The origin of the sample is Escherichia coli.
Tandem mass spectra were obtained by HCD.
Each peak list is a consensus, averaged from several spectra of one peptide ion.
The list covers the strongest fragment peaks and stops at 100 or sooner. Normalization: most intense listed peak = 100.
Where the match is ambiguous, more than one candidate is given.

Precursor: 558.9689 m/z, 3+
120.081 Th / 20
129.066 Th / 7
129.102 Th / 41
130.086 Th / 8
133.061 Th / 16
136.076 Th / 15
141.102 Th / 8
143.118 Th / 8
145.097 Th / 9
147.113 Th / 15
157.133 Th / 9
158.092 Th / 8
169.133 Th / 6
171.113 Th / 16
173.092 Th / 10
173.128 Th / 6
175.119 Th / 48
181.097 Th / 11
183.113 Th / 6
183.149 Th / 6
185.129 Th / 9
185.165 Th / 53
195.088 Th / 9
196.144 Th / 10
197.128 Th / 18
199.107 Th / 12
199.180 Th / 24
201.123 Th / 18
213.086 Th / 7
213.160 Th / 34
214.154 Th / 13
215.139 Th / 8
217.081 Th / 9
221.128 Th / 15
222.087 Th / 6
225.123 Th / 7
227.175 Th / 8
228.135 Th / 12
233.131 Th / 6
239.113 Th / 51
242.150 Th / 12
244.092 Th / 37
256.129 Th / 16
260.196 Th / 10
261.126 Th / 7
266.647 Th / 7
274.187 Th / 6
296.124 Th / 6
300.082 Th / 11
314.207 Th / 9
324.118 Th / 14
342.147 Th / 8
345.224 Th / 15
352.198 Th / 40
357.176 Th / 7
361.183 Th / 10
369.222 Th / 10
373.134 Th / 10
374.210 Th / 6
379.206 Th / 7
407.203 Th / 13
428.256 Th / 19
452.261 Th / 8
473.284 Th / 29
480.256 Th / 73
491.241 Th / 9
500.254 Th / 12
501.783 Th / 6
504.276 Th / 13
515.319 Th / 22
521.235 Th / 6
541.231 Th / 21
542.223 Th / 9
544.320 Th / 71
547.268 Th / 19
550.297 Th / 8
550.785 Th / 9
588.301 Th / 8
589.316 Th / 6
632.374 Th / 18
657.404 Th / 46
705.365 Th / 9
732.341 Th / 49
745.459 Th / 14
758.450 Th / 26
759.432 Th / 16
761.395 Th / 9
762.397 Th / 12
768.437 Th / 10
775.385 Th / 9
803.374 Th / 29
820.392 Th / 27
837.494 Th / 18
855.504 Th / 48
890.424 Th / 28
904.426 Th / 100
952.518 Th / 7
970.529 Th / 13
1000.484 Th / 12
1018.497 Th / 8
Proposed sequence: THLQPQDPTLAQAVR
Confidence: 99%
Mods: none
Calculated mass: 1673.8849 Da
Explained intensity: 36%
Taxon: Escherichia coli
Stretches of unproven order: T1-H2, P5-Q6
Identified fragments: 175.12 (y1) | 274.19 (y2) | 345.22 (y3) | 473.28 (y4) | 544.32 (y5) | 657.40 (y6) | 758.45 (y7) | 855.50 (y8) | 428.26 (y8 2+) | 970.53 (y9) | 239.11 (b2) | 352.20 (b3) | 480.26 (b4) | 705.37 (b6) | 820.39 (b7) | 1018.50 (b9) | 158.09 (y1-NH3) | 837.49 (y8-H2O) | 952.52 (y9-H2O) | 589.32 (y11-H2O 2+) | 803.37 (b7-NH3) | 1000.48 (b9-H2O) | 452.26 (a4) | 379.21 (internal HLQ)